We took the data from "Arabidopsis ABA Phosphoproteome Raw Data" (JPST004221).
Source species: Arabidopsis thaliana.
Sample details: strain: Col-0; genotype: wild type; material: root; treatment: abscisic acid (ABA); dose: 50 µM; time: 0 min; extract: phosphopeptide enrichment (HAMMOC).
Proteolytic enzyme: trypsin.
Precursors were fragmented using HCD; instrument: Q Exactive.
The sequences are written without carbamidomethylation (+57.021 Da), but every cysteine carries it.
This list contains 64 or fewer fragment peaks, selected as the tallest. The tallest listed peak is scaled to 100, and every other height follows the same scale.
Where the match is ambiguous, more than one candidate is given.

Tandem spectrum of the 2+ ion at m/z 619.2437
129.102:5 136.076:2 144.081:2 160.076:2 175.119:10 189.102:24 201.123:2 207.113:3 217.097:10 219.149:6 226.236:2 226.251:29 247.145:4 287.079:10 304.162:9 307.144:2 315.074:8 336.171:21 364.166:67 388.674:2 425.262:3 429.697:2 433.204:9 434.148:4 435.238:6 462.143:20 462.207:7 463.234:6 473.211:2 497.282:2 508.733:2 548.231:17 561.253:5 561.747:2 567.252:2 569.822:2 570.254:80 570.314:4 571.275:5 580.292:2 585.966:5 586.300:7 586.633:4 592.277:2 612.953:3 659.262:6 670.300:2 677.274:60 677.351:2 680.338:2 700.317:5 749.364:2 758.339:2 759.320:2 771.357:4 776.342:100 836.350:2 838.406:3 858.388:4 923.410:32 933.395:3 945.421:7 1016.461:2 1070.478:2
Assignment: S(+79.97)FFVEDEER (0.99)
Modified residues: phosphorylation on S1
Chemical formula: C51H73N12O22P
Share of listed intensity explained: 72%
Backbone bonds with an ion: 8 of 8
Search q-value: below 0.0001
Measured neutral mass: 1236.473 Da
Stretches of unproven order: none
Ion assignments:
129.102 5 ?
136.076 2 ?
144.081 2 ?
160.076 2 ?
175.119 10 y(1)
189.102 24 ?
201.123 2 ?
207.113 3 ?
217.097 10 b(2)-H3PO4
219.149 6 int FV-CO
226.236 2 ?
226.251 29 ?
247.145 4 int FV
287.079 10 a(2)
304.162 9 y(2)
307.144 2 ?
315.074 8 b(2)
336.171 21 ?
364.166 67 b(3)-H3PO4
388.674 2 y(6)^2+
425.262 3 ?
429.697 2 ?
433.204 9 y(3)
434.148 4 a(3)
435.238 6 ?
462.143 20 b(3)
462.207 7 y(7)^2+
463.234 6 b(4)-H3PO4
473.211 2 ?
497.282 2 ?
508.733 2 ?
548.231 17 y(4)
561.253 5 ?
561.747 2 ?
567.252 2 ?
569.822 2 ?
570.254 80 p-H3PO4^2+
570.314 4 ?
571.275 5 ?
580.292 2 ?
585.966 5 ?
586.300 7 ?
586.633 4 ?
592.277 2 b(5)-H3PO4
612.953 3 ?
659.262 6 y(5)-H2O
670.300 2 ?
677.274 60 y(5)
677.351 2 ?
680.338 2 ?
700.317 5 ?
749.364 2 ?
758.339 2 ?
759.320 2 y(6)-NH3
771.357 4 ?
776.342 100 y(6)
836.350 2 b(7)-H3PO4
838.406 3 ?
858.388 4 ?
923.410 32 y(7)
933.395 3 ?
945.421 7 ?
1016.461 2 ?
1070.478 2 y(8)